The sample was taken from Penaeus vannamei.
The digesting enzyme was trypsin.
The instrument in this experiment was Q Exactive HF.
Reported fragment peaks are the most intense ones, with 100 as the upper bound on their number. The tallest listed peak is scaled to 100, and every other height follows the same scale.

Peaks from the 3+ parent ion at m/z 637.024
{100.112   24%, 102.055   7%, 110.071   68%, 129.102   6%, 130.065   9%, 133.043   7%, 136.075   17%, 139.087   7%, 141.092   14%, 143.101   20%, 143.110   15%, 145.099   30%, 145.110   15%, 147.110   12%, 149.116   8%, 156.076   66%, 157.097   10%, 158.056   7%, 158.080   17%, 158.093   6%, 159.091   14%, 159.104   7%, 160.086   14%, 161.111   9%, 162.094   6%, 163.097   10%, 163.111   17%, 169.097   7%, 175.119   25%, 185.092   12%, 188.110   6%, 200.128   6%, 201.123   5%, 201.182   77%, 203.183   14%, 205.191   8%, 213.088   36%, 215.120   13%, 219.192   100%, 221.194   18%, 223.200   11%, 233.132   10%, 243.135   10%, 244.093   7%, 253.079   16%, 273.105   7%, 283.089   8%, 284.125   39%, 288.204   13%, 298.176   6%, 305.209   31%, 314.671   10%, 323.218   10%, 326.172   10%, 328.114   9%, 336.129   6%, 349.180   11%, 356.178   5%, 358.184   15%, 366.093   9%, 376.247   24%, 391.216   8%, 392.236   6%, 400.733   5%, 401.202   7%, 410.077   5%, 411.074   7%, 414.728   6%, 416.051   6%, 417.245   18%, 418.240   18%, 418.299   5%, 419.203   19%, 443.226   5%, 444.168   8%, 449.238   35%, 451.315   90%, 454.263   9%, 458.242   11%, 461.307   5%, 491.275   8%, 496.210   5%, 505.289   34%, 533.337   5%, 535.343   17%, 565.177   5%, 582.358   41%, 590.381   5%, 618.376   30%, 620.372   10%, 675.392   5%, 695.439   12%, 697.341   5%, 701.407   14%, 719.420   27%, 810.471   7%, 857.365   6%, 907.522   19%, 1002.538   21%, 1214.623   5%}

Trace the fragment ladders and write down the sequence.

For precursor m/z 637.024 and charge 3+: neutral mass 1908.050 Da.

y series, reading in from the C-terminus, initial value water plus a proton (19.018):
y1 451.315: +432.297 = K(+304.21)
y2 582.358: +131.043 = M
y3 695.439: +113.081 = L/I
y4 810.471: +115.032 = D
y5 907.522: +97.051 = P
Gap between the last y ion and the whole peptide (MH+): 1001.54 = a gap, left open

Beginning at a proton (1.007), read the b ions from the N-terminus:
b1 376.247: +375.240 = A with the terminal +304.21
b2 505.289: +129.042 = E
b3 618.376: +113.087 = L/I
b4 719.420: +101.044 = T
b? 1002.538: +283.118 = maybe P + W; order not shown
b? 1214.623: +212.085 = maybe D + P; order not shown
Interval from the last b ion to the full peptide (MH+ less H2O): 676.42 = a gap, left open

So far the sequence reads [iTRAQ8plex]-AELT<gap 283.118>PDLMK[iTRAQ8plex], with masses in place of the unread parts. Mass does not tell L from I, so L stands for either.

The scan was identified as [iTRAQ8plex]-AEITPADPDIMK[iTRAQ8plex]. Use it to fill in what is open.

PAD weighs 283.117, for the gap of 283.118.
Peptide mass: 1908.049 Da (calculated).

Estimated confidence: confident
Marked peaks: 451.315 (y(1)), 582.358 (y(2)), 695.439 (y(3)), 810.471 (y(4)), 907.522 (y(5)), 454.263 (y(5)^2), 376.247 (b(1)), 505.289 (b(2)), 618.376 (b(3)), 719.420 (b(4)), 1002.538 (b(7)), 1214.623 (b(9)), 701.407 (b(4)-H2O), 590.381 (a(3)), 284.125 (int PAD), 326.172 (int PDI), 328.114 (int DPD), 102.055 (E immonium)